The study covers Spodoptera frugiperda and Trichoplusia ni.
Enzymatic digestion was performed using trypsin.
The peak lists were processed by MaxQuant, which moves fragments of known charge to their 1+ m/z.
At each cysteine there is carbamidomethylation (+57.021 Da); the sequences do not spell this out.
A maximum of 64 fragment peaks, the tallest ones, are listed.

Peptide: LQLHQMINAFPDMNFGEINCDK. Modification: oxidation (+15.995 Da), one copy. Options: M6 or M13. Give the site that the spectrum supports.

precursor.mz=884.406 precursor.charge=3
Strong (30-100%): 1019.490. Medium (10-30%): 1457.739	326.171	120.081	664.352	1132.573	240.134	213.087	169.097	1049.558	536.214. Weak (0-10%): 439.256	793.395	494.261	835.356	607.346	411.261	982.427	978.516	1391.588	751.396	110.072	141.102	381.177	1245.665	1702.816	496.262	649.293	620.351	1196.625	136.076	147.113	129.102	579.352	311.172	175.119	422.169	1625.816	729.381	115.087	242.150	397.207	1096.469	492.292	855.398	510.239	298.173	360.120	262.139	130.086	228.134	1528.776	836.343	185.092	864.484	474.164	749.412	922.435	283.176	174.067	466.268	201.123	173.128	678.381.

Answer: M13 (LQLHQMINAFPDM[+15.9949]NFGEINCDK). Looking at b6+ at 751.396, b8+ at 978.516 and b9+ at 1049.558, the match is with M13, not with M6.

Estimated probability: 0.99
Peaks accounted for: {"H immonium": 110.07, "F immonium": 120.08, "y1-H2O+": 129.10, "y1-NH3+": 130.09, "y1+": 147.11, "b2+": 242.15, "y2+": 262.14, "internal PDM[+15.9949]": 360.12, "y3+": 422.17, "internal PDM[+15.9949]N": 474.16, "b4+": 492.29, "y4+": 536.21, "b5+": 620.35, "y5+": 649.29, "b6+": 751.40, "y7+": 835.36, "b7+": 864.48, "b8+": 978.52, "y8+": 982.43, "b9+": 1049.56, "y9+": 1096.47, "b10+": 1196.63, "y12-CH4SO+": 1391.59}